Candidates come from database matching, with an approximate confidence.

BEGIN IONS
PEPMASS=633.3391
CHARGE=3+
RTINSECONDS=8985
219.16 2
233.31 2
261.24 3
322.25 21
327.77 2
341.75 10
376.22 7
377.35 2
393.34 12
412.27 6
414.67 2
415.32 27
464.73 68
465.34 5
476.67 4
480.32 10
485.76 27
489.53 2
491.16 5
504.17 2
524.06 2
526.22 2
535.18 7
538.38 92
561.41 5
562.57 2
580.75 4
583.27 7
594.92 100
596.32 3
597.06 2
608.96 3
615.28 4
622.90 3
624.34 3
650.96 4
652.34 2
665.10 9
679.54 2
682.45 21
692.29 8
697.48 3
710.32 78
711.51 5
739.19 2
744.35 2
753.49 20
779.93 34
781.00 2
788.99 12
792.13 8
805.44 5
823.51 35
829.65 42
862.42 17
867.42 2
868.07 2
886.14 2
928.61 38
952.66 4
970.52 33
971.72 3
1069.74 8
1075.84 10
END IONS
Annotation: y2 322.25, b4++ 341.75, y3-NH3 376.22, y3-NH3 isotope 377.35, y3 393.34, y7++ 412.27, b5++ 415.32, y4 480.32, y8++ 485.76, b7++ 538.38, b3 583.27, b8++ 594.92, y10++ 608.96, b4 682.45, y6-H2O 692.29, y6 710.32, y6 isotope 711.51, b11++ 753.49, b12-H2O++ 779.93, b12++ 788.99, y7 823.51, b5 829.65, b13++ 862.42, b6 928.61, y8 970.52, y8 isotope 971.72, y9 1069.74, b7 1075.84
Sequence: [TMT6plex]-PQQVFVFIDDSAFR
Certainty: near certain
Chemical formula: C86[13C]4H133N20[15N]O24
Error: +0.9 ppm
Cleavages seen: 10 of 13
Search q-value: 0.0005
From protein: RING-type domain-containing protein (PAPYR_6404, A0ABQ8UFE7)
Residues: 33-46
Order not fixed by the main ion series: P1-Q3

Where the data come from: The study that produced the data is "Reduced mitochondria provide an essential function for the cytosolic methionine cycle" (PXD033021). The material is from Paratrimastix pyriformis. Cleaved with trypsin. The spectra come from Orbitrap Fusion, and fragmentation was by CID. Fragment masses are of low resolution, good to about 0.5 m/z.